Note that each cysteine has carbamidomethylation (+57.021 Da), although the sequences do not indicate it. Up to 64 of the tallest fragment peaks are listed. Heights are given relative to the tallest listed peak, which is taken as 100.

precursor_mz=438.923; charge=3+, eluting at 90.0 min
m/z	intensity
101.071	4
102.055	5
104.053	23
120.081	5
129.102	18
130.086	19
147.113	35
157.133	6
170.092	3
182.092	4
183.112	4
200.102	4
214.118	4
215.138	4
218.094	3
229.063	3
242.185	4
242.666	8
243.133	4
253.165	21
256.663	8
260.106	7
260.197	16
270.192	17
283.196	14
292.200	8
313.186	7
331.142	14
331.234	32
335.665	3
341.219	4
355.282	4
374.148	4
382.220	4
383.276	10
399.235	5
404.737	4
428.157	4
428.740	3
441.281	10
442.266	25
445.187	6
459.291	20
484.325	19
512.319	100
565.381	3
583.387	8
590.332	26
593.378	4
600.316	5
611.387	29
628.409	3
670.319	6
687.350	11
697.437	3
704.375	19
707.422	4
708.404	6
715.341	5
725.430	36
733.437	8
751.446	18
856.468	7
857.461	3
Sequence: LRLEVNMQALK - 0.99
Modified residues: none
Chemical formula: C57H103N17O16S
Calculated mass: 1313.7489 Da
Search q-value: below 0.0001
Species: Mus musculus
Observed mass: 1313.747 Da
Fragment assignments:
- 147.113: y1
- 260.197: y2
- 331.234: y3
- 459.291: y4
- 590.332: y5
- 704.375: y6
- 270.192: b2
- 383.276: b3
- 512.319: b4
- 256.663: b4++
- 611.387: b5
- 725.430: b6
- 856.468: b7
- 428.740: b7++
- 129.102: y1-H2O
- 130.086: y1-NH3
- 242.185: y2-H2O
- 441.281: y4-H2O
- 442.266: y4-NH3
- 687.350: y6-NH3
- 253.165: b2-NH3
- 593.378: b5-H2O
- 707.422: b6-H2O
- 708.404: b6-NH3
- 355.282: a3
- 484.325: a4
- 697.437: a6
- 200.102: int(QA)
- 214.118: int(VN)
- 215.138: int(LE-CO)
- 243.133: int(LE)
- 260.106: int(MQ)
- 313.186: int(QAL)
- 331.142: int(MQA)
- 374.148: int(NMQ)
- 399.235: int(RLE)
- 445.187: int(NMQA)
- 101.071: Q immonium
- 102.055: E immonium
- 104.053: M immonium

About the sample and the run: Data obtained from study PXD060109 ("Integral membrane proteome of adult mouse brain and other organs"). Organism of origin: Mus musculus. The digest was prepared with trypsin.